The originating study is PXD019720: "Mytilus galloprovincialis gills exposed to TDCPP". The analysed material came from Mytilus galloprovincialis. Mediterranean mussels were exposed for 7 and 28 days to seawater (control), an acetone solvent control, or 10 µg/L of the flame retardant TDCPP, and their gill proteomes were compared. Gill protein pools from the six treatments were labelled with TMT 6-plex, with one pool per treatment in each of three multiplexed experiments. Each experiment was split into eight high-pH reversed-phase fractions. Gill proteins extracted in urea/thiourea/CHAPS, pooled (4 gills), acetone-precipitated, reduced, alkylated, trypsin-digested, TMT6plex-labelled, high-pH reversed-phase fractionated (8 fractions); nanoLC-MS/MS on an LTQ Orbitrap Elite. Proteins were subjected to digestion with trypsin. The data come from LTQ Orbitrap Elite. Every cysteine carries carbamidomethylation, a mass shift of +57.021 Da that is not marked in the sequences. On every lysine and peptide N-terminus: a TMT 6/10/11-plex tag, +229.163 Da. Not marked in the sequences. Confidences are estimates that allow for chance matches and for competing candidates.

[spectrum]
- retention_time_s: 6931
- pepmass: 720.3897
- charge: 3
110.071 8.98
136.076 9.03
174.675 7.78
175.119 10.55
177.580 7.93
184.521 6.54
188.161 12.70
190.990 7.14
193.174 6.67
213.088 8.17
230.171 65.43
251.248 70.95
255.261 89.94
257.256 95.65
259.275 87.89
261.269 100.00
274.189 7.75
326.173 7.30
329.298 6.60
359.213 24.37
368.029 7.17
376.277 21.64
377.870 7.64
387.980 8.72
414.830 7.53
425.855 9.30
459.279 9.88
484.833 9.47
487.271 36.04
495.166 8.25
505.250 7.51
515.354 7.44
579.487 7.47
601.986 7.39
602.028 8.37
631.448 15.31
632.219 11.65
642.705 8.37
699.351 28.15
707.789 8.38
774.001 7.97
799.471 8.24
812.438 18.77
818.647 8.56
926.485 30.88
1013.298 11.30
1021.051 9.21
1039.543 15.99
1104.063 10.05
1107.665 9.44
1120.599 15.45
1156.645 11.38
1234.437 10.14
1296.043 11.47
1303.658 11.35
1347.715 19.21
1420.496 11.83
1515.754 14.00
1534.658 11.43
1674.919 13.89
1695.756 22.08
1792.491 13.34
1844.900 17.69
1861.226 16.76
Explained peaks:
* 376.277 = y1
* 631.448 = y3
* 1120.599 = y7
* 1347.715 = y9
* 359.213 = b1
* 487.271 = b2
* 699.351 = b4
* 812.438 = b5
* 926.485 = b6
* 515.354 = y2-NH3
* 459.279 = a2
* 326.173 = internal PDL
* 230.171 = tag ion
Ranking:
1) EQPDLNLMNEDVRK: 99%
Modified residues: only the fixed ones
Theoretical neutral mass: 2158.1458 Da
Precursor mass error: +0.7 ppm
Share of listed intensity explained: 25%
Bond coverage: 8 of 13
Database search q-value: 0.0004
Protein match: Solute carrier family 3 (Neutral and basic amino acid transporter), member 1 (MGAL_10B091771, A0A8B6HKA7)
Taxon: Mytilus galloprovincialis
Order taken from the database: P3-D4, M8-D11, V12-R13